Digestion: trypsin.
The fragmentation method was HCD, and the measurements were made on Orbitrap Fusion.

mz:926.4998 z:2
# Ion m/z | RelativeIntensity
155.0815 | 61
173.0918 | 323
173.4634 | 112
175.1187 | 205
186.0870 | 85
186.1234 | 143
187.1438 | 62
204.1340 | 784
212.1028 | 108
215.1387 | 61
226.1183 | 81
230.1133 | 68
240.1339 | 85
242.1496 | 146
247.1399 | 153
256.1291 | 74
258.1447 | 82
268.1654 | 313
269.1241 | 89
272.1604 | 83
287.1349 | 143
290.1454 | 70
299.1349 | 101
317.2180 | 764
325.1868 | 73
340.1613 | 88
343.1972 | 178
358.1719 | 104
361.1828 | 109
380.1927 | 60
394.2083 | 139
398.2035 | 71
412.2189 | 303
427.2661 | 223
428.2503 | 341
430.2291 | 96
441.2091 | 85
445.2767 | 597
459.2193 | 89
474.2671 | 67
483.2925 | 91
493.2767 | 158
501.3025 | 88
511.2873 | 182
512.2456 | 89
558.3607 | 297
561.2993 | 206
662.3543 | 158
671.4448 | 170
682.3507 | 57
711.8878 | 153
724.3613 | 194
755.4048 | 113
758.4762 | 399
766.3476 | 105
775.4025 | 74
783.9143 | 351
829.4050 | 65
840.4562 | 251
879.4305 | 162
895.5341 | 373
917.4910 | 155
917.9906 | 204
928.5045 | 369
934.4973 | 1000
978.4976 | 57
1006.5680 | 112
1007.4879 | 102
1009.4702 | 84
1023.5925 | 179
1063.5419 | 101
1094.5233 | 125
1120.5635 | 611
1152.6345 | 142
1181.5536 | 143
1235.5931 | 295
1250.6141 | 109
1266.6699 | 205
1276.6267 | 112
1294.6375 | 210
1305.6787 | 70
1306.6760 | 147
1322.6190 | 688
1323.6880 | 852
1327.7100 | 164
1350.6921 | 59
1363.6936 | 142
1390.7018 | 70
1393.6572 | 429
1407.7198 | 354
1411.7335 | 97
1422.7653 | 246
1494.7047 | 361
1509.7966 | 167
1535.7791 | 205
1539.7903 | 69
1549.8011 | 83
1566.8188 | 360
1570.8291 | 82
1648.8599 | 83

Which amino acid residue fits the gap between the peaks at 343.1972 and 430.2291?
Gap of 87.0319 observed, consistent with residue mass 87.0320 for serine (S).

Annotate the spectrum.
ion	m/z
y2	204.1340
y3	317.2180
y4	445.2767
y5	558.3607
y6	671.4448
y7	758.4762
y8	895.5341
y9	1023.5925
y10	1152.6345
y11	1266.6699
y12	1323.6880
y12++	662.3543
y13	1422.7653
y13++	711.8878
y14	1509.7966
y14++	755.4048
y15	1566.8188
y15++	783.9143
y16++	840.4562
b2	173.0918
b4	343.1972
b5	430.2291
b9	829.4050
b11	1094.5233
b12	1181.5536
b13	1294.6375
b14	1407.7198
b15	1535.7791
b16	1648.8599
y2-H2O	186.1234
y4-H2O	427.2661
y4-NH3	428.2503
y9-NH3	1006.5680
y12-H2O	1305.6787
y12-NH3	1306.6760
y15-NH3	1549.8011
y15-NH3++	775.4025
b2-H2O	155.0815
b3-H2O	268.1654
b4-H2O	325.1868
b5-H2O	412.2189
b6-H2O	511.2873
b8-H2O	682.3507
b13-H2O	1276.6267
b14-NH3	1390.7018
p-H2O++	917.4910
p-NH3++	917.9906
TI-CO internal	187.1438
TI internal	215.1387
IGS-H2O internal	240.1339
IQ internal	242.1496
IGS internal	258.1447
TIG internal	272.1604
SVGN internal	358.1719

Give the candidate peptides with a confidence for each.
ATIGSVGNEQHSLIQLGK
Estimated probability: 0.99